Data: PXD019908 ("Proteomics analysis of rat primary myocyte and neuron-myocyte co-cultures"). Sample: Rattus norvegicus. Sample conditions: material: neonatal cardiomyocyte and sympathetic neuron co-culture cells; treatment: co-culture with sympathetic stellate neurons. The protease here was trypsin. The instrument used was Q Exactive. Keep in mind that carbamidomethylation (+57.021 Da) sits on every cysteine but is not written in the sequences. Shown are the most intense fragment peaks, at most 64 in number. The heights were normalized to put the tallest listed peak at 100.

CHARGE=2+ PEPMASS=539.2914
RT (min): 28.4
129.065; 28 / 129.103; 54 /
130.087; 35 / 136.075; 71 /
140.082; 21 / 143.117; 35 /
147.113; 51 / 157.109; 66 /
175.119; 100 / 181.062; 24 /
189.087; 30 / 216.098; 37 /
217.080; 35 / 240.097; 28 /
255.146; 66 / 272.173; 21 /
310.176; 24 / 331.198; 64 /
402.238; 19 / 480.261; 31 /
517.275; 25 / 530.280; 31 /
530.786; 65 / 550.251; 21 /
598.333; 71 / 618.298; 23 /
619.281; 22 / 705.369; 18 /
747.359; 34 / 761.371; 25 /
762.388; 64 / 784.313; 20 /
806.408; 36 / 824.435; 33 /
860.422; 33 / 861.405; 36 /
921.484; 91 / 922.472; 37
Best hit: RPPEPGATPR
P(correct): 0.99
Calculated mass: 1076.5727 Da
Precursor mass error: -4.1 ppm
Explained intensity: 41%
Bond coverage: 6 of 9
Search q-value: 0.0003
Order taken from the database: P3-E4, P5-A7
Interpreted peaks: 175.119: y1, 921.484: y9, 598.333: y6, 157.109: y1-H2O, 255.146: y2-NH3, 530.786: prec-NH3 2+, 806.408: b8, 824.435: y8, 530.280: prec-H2O 2+, 480.261: b4, 272.173: y2, 705.369: b7